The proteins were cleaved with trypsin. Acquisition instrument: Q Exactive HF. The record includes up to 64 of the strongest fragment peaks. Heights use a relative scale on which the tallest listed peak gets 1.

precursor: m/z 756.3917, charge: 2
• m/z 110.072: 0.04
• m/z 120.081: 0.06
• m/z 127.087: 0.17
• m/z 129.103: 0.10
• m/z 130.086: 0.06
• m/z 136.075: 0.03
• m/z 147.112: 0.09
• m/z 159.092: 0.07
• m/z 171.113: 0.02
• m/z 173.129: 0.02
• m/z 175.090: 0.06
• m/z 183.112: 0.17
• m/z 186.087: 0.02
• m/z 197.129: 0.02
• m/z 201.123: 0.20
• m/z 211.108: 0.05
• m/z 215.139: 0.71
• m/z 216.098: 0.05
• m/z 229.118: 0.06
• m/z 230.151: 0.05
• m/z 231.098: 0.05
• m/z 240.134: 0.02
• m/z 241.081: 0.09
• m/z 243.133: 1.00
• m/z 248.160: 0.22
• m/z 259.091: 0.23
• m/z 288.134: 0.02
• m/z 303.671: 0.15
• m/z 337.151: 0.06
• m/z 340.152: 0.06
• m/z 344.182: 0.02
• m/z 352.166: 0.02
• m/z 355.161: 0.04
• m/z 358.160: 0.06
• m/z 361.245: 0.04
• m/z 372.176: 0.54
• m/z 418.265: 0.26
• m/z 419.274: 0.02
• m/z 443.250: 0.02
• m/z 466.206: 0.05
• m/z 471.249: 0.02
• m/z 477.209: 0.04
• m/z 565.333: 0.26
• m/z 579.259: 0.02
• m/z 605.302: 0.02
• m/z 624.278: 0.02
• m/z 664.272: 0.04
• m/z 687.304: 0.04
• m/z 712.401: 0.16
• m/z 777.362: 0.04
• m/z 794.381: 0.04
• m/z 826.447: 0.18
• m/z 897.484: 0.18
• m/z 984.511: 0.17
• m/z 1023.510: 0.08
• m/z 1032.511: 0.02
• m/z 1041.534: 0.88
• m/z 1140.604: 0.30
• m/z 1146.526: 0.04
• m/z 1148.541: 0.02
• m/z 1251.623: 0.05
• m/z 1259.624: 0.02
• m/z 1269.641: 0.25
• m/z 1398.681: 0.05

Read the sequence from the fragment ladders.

Precursor at m/z 756.3917 and 2+, hence neutral mass 1510.769 Da.

Start at 19.018 (water plus a proton) and follow the y series from the C-terminus:
y1 147.112: +128.094 = K
y2 248.160: +101.048 = T
y3 361.245: +113.085 = L/I
y4 418.265: +57.020 = G
y5 565.333: +147.068 = F
y6 712.401: +147.068 = F
y7 826.447: +114.046 = N
y8 897.484: +71.037 = A
y9 984.511: +87.027 = S
y10 1041.534: +57.023 = G
y11 1140.604: +99.070 = V
y12 1269.641: +129.037 = E
y13 1398.681: +129.040 = E
Step from the last y ion to MH+: 113.10 = L/I

The b series is read from the N-terminus and starts from a proton (1.007):
b2 243.133: +242.126 = a gap consistent with E + L/I, or K + N
b3 372.176: +129.043 = E

It matches IEEVGSANFFGITK, which is 1510.767 Da by calculation. Caveat: nothing in these steps tells L from I.

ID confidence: 0.99
What each peak is:
b(2)+ 243.133
y(10)+ 1041.534
a(2)+ 215.139
b(3)+ 372.176
y(11)+ 1140.604
y(4)+ 418.265
y(5)+ 565.333
y(12)+ 1269.641
int. EE 259.091
y(2)+ 248.160
int. EV-CO 201.123
y(7)+ 826.447
y(8)+ 897.484
y(9)+ 984.511
y(6)+ 712.401
y(1)-H2O+ 129.103
y(1)+ 147.112
int. EE-H2O 241.081
int. EEV-H2O 340.152
int. EEV 358.160
imm F 120.081
y(1)-NH3+ 130.086
int. EV 229.118
y(2)-H2O+ 230.151
int. EE-CO 231.098
int. NFFG 466.206
y(12)-H2O+ 1251.623
int. GSA 216.098
int. EV-H2O 211.108
y(13)+ 1398.681
y(3)+ 361.245
a(3)+ 344.182
int. FFG 352.166
int. AN 186.087
int. GI 171.113